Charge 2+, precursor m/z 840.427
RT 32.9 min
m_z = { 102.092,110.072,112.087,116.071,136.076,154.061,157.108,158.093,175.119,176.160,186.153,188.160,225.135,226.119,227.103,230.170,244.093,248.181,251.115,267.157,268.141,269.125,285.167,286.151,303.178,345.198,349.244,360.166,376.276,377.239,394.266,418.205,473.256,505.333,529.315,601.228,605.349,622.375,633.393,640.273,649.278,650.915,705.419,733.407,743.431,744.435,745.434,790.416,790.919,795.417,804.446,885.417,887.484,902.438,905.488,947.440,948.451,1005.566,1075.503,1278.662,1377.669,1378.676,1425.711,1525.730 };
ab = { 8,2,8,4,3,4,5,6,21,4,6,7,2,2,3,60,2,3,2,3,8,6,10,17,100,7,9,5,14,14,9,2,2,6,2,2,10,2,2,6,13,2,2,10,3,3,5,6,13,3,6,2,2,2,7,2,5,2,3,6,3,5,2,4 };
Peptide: [TMT6plex]-FK[Succinyl]QATVEEDQR (0.90)
Modifications: a TMT 6/10/11-plex tag on the N-terminus and succinylation on K2; Formula: C69[13C]4H115N18[15N]O26; Monoisotopic mass: 1678.8365 Da; Explained intensity: 60%; Taxon: Mus musculus; Neutral mass: 1678.839 Da; Residues whose order the peaks leave open: V6-E8
Assignments:
303.178,y2
230.170,cleaved tag
175.119,y1
286.151,y2-NH3
377.239,b1
285.167,y2-H2O
605.349,b2
733.407,b3
349.244,a1
112.087,imm R-NH3
905.488,b5
158.093,y1-NH3
804.446,b4
157.108,y1-H2O
1075.503,y9
1377.669,b9
947.440,y8
705.419,a3
418.205,y3
244.093,internal-DQ
887.484,b5-H2O

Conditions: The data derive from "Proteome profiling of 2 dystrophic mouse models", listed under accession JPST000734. The sample was taken from Mus musculus. Sample conditions: strain: C57BL/6 background; material: tibialis anterior muscle; health: mixed: healthy and Duchenne muscular dystrophy models; multiplexed genotypes: wild type, mdx, mdx52 (3 mice each); fraction: IEF fraction 18. The sample was digested using trypsin. Run on Q Exactive, fragmented with HCD.